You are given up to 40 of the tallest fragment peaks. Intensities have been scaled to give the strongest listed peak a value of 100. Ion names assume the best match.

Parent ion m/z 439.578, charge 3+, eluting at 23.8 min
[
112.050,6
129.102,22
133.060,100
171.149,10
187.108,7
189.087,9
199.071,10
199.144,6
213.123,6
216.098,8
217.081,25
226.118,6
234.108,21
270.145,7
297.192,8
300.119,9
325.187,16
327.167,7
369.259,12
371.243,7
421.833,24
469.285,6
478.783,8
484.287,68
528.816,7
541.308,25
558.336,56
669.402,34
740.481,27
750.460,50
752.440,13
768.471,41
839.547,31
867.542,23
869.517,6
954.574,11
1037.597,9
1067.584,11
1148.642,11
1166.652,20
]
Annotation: 133.060: y1, 234.108: y2, 369.259: b3, 484.287: b4, 541.308: b5, 669.402: b6, 768.471: b7, 867.542: b8, 954.574: b9, 216.098: y2-18, 217.081: y2-17, 750.460: b7-18, 1166.652: b11-18, 740.481: a7, 839.547: a8, 171.149: internal-VV-28, 187.108: internal-VS, 199.144: internal-VV
Top hit: RIVDGKVVSETN
Estimated confidence: confident
PTMs: none
Calculated monoisotopic mass: 1315.7096 Da
Bond coverage: 9 of 11
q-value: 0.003
From protein: Keratin, type I cytoskeletal 18 (KRT18, P05783)
Location: 412-423
Taxon: Homo sapiens

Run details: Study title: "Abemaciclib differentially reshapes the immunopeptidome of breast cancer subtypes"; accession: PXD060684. The sample was sourced from Homo sapiens. The experiment did not involve protease digestion of the sample. MS used: LTQ FT.